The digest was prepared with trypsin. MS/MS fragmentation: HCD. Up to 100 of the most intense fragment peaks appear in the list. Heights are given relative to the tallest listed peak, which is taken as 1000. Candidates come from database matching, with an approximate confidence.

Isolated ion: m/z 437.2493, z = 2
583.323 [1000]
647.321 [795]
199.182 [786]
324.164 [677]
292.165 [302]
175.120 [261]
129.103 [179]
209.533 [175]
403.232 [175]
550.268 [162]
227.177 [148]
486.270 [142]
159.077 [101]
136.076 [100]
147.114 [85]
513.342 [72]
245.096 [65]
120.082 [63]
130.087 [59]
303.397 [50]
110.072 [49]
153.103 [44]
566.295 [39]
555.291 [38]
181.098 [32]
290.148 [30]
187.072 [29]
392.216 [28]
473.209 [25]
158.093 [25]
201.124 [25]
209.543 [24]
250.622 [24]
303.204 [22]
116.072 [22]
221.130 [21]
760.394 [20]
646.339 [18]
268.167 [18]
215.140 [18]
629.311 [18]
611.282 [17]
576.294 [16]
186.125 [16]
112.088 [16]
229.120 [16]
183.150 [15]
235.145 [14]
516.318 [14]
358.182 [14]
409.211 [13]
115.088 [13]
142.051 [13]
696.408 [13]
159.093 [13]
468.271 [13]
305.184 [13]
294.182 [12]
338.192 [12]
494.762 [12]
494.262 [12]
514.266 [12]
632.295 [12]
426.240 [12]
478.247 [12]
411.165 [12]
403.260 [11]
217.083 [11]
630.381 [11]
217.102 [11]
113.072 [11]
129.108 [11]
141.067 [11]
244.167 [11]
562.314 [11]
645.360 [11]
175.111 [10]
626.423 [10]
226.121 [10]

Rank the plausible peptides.
IIPM(ox)LDR
ID confidence: very strong
Runners-up: none found

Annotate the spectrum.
{"175.120": "y1", "290.148": "y2", "403.232": "y3", "550.268": "y4", "647.321": "y5", "324.164": "y5^2", "227.177": "b2", "158.093": "y1-NH3", "486.270": "y4-CH4SO", "583.323": "y5-CH4SO", "629.311": "y5-H2O", "292.165": "y5-CH4SO^2", "696.408": "y6-CH4SO", "199.182": "a2", "201.124": "LD-CO internal", "217.102": "PM(ox)-CO internal", "229.120": "LD internal", "245.096": "PM(ox) internal", "358.182": "IPM(ox) internal", "473.209": "PM(ox)LD internal", "112.088": "Imm-R-NH3"}

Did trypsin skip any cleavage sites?
Count: 0.

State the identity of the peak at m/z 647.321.
m/z 647.321 is labelled y5, which refers to the last 5 residues (PMLDR), charge 1+.